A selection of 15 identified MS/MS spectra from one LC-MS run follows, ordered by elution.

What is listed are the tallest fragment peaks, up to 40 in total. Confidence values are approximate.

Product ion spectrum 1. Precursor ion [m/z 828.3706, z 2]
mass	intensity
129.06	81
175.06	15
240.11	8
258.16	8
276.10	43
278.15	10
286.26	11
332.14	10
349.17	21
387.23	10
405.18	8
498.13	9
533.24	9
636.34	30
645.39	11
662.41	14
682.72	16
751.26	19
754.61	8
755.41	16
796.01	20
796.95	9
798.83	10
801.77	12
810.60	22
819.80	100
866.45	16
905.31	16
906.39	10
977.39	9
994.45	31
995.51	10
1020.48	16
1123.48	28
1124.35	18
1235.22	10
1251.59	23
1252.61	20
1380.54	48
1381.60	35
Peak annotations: 175.06 (y1) | 278.15 (y2) | 349.17 (y3) | 636.34 (y6) | 751.26 (y7) | 866.45 (y8) | 994.45 (y9) | 498.13 (y9^2) | 1123.48 (y10) | 1251.59 (y11) | 1380.54 (y12) | 276.10 (b2) | 405.18 (b3) | 533.24 (b4) | 662.41 (b5) | 905.31 (b7) | 1020.48 (b8) | 332.14 (y3-NH3) | 977.39 (y9-NH3) | 258.16 (b2-H2O) | 387.23 (b3-H2O) | 645.39 (b5-NH3) | 819.80 (p-H2O^2) | 906.39 (b7 iso1) | 995.51 (y9 iso1) | 1124.35 (y10 iso1) | 1252.61 (y11 iso1) | 1381.60 (y12 iso1)
Interpretation: FKEQEQDDSTVACR
Probability correct: 90%

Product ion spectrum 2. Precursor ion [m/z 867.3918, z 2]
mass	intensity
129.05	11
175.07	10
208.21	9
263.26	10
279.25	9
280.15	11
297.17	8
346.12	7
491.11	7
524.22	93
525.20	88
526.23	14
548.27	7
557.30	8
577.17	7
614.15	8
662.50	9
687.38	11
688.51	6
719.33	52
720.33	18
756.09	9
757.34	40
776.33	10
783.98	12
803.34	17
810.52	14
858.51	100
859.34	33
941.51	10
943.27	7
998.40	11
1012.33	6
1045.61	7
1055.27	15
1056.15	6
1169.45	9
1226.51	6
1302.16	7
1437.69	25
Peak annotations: 175.07 (y1) | 346.12 (y4) | 557.30 (y7) | 757.34 (y9) | 941.51 (y11) | 998.40 (y12) | 1055.27 (y13) | 1169.45 (y15) | 1226.51 (y16) | 614.15 (y16^2) | 1437.69 (y19) | 803.34 (y21^2) | 297.17 (b3) | 208.21 (b2-H2O) | 279.25 (b3-H2O) | 280.15 (b3-NH3) | 491.11 (b6-NH3) | 548.27 (b7-NH3) | 776.33 (b11-NH3) | 719.33 (y19^2 or b10-NH3) | 858.51 (p-H2O^2) | 1056.15 (y13 iso1)
Interpretation: QPAPGGGGGGGPSPCGPGGGGR
Probability correct: 90%

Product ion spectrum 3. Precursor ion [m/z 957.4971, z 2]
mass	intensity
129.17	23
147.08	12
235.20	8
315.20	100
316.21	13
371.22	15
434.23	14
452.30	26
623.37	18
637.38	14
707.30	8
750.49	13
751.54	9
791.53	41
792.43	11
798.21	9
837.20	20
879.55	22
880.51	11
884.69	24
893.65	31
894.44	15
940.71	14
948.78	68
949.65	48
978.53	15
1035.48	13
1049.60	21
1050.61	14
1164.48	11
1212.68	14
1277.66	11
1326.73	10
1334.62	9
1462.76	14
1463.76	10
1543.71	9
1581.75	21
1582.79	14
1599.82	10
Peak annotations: 147.08 (y1) | 315.20 (y3) | 452.30 (y4) | 637.38 (y6) | 750.49 (y7) | 879.55 (y8) | 978.53 (y9) | 1049.60 (y10) | 1212.68 (y11) | 1326.73 (y12) | 1543.71 (y14) | 837.20 (y15^2) | 893.65 (y16^2) | 371.22 (b3) | 1035.48 (b9) | 1164.48 (b10) | 1277.66 (b11) | 1334.62 (b12) | 1462.76 (b13) | 1599.82 (b14) | 129.17 (y1-H2O) | 434.23 (y4-H2O) | 1581.75 (b14-H2O) | 791.53 (b14-H2O^2) | 884.69 (b16^2 or y16-H2O^2) | 948.78 (p-H2O^2) | 880.51 (y8 iso1) | 1050.61 (y10 iso1) | 1463.76 (b13 iso1)
Interpretation: KLENCNYAVELGKHPAK
Probability correct: 90%

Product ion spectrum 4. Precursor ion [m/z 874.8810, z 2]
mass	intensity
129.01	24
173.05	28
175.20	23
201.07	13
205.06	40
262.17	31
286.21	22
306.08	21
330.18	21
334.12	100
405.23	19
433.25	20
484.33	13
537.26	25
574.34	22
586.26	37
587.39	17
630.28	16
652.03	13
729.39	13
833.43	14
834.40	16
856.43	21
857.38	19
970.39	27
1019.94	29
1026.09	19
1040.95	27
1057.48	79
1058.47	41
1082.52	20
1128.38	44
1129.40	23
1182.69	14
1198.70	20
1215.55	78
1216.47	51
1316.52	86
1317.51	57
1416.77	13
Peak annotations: 175.20 (y1) | 262.17 (y2) | 537.26 (y4) | 856.43 (y7) | 970.39 (y8) | 1057.48 (y9) | 1128.38 (y10) | 1215.55 (y11) | 1316.52 (y12) | 205.06 (b2) | 334.12 (b3) | 433.25 (b4) | 306.08 (a3) | 405.23 (a4) | 1058.47 (y9 iso1) | 1129.40 (y10 iso1) | 1216.47 (y11 iso1) | 1317.51 (y12 iso1)
Interpretation: FGEVTSASNCTDFQSR
Probability correct: 90%

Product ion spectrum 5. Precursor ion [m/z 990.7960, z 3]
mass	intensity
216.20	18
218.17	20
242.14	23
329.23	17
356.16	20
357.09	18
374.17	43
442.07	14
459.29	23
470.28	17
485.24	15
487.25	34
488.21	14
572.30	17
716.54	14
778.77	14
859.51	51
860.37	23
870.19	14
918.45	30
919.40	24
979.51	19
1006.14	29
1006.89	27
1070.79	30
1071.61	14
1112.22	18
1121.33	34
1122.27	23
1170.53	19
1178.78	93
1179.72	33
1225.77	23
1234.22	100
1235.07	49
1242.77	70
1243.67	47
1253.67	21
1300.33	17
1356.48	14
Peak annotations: 218.17 (y2) | 870.19 (y15^2) | 1006.14 (y18^2) | 1070.79 (y19^2) | 1121.33 (y20^2) | 1178.78 (y21^2) | 1242.77 (y22^2) | 1356.48 (y24^2) | 374.17 (b4) | 487.25 (b5) | 918.45 (b25^3) | 329.23 (y3-H2O) | 242.14 (b3-H2O) | 356.16 (b4-H2O) | 470.28 (b5-NH3) | 459.29 (y4-NH3 or a5) | 488.21 (b5 iso1)
Interpretation: ASTNIQDTEGNTPLHLACDEERVEEAK
Probability correct: 90%

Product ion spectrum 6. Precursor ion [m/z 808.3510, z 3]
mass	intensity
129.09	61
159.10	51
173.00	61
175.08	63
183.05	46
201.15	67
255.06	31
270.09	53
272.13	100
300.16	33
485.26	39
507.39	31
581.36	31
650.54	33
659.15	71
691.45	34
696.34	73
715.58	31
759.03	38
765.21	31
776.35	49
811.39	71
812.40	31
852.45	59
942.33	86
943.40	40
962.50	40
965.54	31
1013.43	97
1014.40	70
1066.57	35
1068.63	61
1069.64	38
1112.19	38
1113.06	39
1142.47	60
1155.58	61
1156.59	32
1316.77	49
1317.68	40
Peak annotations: 175.08 (y1) | 581.36 (y4) | 696.34 (y5) | 811.39 (y6) | 942.33 (y7) | 1013.43 (y8) | 507.39 (y8^2) | 1142.47 (y9) | 962.50 (y16^2) | 1068.63 (y18^2) | 1112.19 (y19^2) | 1155.58 (y20^2) | 201.15 (b2) | 183.05 (b2-H2O) | 270.09 (b3-H2O) | 812.40 (y6 iso1) | 943.40 (y7 iso1) | 1014.40 (y8 iso1)
Interpretation: ISSPDYKDCNSAEAMDDFMKR
Probability correct: 90%

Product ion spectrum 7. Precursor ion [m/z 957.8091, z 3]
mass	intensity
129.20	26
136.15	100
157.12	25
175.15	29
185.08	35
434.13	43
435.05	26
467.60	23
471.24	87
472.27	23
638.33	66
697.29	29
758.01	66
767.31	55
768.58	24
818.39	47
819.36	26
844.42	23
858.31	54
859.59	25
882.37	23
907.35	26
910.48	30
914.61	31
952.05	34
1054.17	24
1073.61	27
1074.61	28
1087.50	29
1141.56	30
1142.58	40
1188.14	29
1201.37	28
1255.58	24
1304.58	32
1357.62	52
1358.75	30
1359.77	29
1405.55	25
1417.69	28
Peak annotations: 471.24 (y4) | 818.39 (y7) | 1417.69 (y13) | 758.01 (y14^2) | 185.08 (b2) | 1141.56 (b10) | 1357.62 (b12) | 1201.37 (b22^2) | 157.12 (a2) | 952.05 (p-H2O^3) | 136.15 (immonium Y) | 472.27 (y4 iso1) | 819.36 (y7 iso1) | 1358.75 (b12 iso1)
Interpretation: LAATEQYHQVLCPGPSQDDPLHPLNK
Probability correct: 90%

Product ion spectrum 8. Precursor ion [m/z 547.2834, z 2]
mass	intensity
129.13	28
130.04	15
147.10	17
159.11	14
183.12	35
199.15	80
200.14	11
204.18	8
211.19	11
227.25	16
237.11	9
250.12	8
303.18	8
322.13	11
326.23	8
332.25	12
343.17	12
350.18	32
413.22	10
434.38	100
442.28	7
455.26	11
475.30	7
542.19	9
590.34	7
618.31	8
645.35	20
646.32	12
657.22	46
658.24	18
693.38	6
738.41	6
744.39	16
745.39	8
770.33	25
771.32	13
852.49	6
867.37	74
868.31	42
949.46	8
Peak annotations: 147.10 (y1) | 250.12 (y2) | 413.22 (y3) | 542.19 (y4) | 657.22 (y5) | 770.33 (y6) | 867.37 (y7) | 434.38 (y7^2) | 227.25 (b2) | 129.13 (y1-H2O) | 199.15 (a2) | 658.24 (y5 iso1) | 771.32 (y6 iso1) | 868.31 (y7 iso1)
Interpretation: LIPIDEYCK
Probability correct: 90%

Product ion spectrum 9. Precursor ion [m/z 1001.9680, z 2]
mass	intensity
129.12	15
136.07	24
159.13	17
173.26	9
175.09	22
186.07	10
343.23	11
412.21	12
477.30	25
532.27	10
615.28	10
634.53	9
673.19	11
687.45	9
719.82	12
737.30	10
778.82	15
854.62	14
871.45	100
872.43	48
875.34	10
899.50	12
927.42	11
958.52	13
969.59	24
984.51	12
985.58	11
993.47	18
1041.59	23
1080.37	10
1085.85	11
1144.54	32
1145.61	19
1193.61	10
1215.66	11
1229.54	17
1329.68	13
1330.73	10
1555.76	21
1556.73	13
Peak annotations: 175.09 (y1) | 477.30 (y4) | 687.45 (y6) | 871.45 (y8) | 984.51 (y9) | 1041.59 (y10) | 1144.54 (y11) | 1215.66 (y12) | 1329.68 (y13) | 1555.76 (y15) | 1229.54 (b12) | 343.23 (b3-H2O) | 872.43 (y8 iso1) | 1145.61 (y11 iso1) | 1330.73 (y13 iso1) | 1556.73 (y15 iso1)
Interpretation: WSSSPENACGLPSPISTNR
Probability correct: 90%

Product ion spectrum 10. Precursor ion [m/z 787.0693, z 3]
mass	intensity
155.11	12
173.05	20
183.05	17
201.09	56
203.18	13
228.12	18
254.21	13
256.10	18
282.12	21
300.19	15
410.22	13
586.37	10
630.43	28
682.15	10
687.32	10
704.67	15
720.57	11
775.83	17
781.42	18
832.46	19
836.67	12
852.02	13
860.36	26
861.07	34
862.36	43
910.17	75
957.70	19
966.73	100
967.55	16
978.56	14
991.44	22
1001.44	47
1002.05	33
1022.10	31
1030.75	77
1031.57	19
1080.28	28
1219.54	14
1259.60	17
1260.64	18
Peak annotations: 862.36 (y7) | 991.44 (y8) | 1219.54 (y10) | 860.36 (y14^2) | 910.17 (y15^2) | 966.73 (y16^2) | 1030.75 (y17^2) | 1080.28 (y18^2) | 720.57 (y18^3) | 201.09 (b2) | 300.19 (b3) | 957.70 (y16-H2O^2) | 183.05 (b2-H2O) | 282.12 (b3-H2O) | 410.22 (b4-H2O) | 173.05 (a2) | 781.42 (p-H2O^3)
Interpretation: EAVQLVNTREEVEDLCRLDK
Probability correct: 90%

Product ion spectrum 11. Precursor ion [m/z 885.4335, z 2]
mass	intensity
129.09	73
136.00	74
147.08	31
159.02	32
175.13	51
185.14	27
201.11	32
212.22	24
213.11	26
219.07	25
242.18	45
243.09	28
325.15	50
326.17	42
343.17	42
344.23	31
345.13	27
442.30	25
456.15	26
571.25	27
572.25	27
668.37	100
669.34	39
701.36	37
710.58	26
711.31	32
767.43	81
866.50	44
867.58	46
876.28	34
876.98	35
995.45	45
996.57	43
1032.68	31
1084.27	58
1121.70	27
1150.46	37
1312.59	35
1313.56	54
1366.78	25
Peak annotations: 175.13 (y1) | 442.30 (y4) | 668.37 (y6) | 767.43 (y7) | 866.50 (y8) | 995.45 (y9) | 242.18 (b2) | 456.15 (b4-H2O) | 345.13 (b3 or y3) | 571.25 (b5-H2O or y5) | 876.28 (p-H2O^2) | 159.02 (immonium W) | 669.34 (y6 iso1)
Interpretation: QLCEDWEVVPEPVAR
Probability correct: 85%

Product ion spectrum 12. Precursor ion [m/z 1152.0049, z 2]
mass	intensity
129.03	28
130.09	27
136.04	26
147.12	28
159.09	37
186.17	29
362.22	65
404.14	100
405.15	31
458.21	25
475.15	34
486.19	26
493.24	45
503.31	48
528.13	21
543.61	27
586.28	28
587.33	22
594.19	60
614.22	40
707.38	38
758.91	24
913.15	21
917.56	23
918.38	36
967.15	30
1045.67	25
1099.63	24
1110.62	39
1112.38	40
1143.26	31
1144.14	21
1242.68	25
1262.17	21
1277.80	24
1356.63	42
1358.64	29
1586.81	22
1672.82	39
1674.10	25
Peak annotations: 147.12 (y1) | 362.22 (y3) | 493.24 (y4) | 594.19 (y5) | 707.38 (y6) | 1112.38 (y9) | 1356.63 (y11) | 1672.82 (y14) | 404.14 (b3) | 503.31 (b4) | 129.03 (y1-H2O) | 486.19 (b4-NH3) | 614.22 (b5-NH3) | 475.15 (a4 or y4-H2O) | 1143.26 (p-H2O^2) | 405.15 (b3 iso1)
Interpretation: WCNVQSTQDEFEELTMSQK
Probability correct: 90%

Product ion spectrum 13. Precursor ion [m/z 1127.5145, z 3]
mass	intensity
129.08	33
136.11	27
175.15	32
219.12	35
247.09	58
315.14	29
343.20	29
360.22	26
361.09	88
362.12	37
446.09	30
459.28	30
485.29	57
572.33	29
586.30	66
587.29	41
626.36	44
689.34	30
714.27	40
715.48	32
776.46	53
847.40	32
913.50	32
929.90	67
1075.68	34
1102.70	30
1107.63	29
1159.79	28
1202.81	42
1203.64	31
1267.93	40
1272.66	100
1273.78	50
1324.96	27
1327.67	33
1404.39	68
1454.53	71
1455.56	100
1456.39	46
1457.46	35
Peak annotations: 360.22 (y3) | 459.28 (y4) | 689.34 (y12^2) | 929.90 (y18^2) | 1202.81 (y24^2) | 1454.53 (y29^2) | 247.09 (b2) | 361.09 (b3) | 1159.79 (b24^2) | 1404.39 (b28^2) | 129.08 (y1-H2O) | 219.12 (a2) | 446.09 (a4) | 343.20 (b3-H2O or y3-NH3)
Interpretation: DMNLTGCLESGGSEEPGGIGVGEKDWTSDVNVK
Probability correct: 90%

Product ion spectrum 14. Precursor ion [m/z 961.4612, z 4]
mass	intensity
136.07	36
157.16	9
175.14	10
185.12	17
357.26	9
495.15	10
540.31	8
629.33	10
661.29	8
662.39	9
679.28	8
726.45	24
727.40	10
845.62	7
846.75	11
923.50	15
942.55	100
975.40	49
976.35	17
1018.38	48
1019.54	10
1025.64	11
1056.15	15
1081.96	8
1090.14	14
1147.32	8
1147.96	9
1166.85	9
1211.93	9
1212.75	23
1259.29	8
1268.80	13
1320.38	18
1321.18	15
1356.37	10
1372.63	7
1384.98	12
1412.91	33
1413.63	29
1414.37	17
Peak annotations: 175.14 (y1) | 629.33 (y5) | 726.45 (y6) | 540.31 (y9^2) | 662.39 (y11^2) | 1025.64 (y18^2) | 1090.14 (y19^2) | 1147.96 (y20^2) | 1211.93 (y21^2) | 1268.80 (y22^2) | 1320.38 (y23^2) | 923.50 (y25^3) | 1412.91 (y26^2) | 942.55 (y26^3) | 975.40 (y27^3) | 185.12 (b2) | 679.28 (b6) | 661.29 (b6-H2O) | 157.16 (a2 or y1-H2O) | 136.07 (immonium Y) | 727.40 (y6 iso1)
Interpretation: LAYTDDLGAVGGACLEDEASALRLDEDSEHPPMILR
Probability correct: 90%

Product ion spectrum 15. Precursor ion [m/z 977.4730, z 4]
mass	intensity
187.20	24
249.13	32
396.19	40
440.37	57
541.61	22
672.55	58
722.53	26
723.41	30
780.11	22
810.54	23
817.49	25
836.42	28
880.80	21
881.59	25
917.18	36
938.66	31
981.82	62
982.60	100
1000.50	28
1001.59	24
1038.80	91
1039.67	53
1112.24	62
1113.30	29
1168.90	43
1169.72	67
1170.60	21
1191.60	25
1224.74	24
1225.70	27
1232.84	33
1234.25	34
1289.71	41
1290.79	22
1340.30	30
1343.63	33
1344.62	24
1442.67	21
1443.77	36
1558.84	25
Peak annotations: 836.42 (y6) | 1191.60 (y11) | 1443.77 (y13) | 722.53 (y13^2) | 880.80 (y16^2) | 938.66 (y17^2) | 981.82 (y18^2) | 1038.80 (y19^2) | 1112.24 (y20^2) | 1168.90 (y21^2) | 780.11 (y21^3) | 1340.30 (y24^2) | 440.37 (b4) | 723.41 (b6) | 810.54 (b7) | 1000.50 (b9) | 1343.63 (b12) | 672.55 (b12^2) | 1442.67 (b13) | 1232.84 (b22^2 or y22^2) | 1344.62 (b12 iso1)
Interpretation: LRGLPWSCSVEDVQNFLSDCTIHDGAAGVHFIYTR
Probability correct: 90%

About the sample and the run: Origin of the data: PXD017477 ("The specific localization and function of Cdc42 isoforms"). The sample is from Homo sapiens. The study asks whether the two splice isoforms of CDC42, the ubiquitous (CDC42u) and the brain isoform (CDC42b), bind different partners. GFP-tagged constitutively active forms of each isoform, and a GFP-only control, were expressed in HEK cells and pulled down with GFP-Trap beads. Co-precipitated proteins were identified by LC-MS/MS with 4 replicates per condition. Conditions of this sample: strain: HEK; material: cell lysate; extract: GFP-Trap immunoprecipitation, on-bead trypsin/LysC digest; time: 2 days after transfection. Enzyme used for proteolysis: trypsin. MS2 spectra: HCD, acquired on Orbitrap Fusion. Low-resolution MS/MS; allow 0.5 m/z on fragment masses.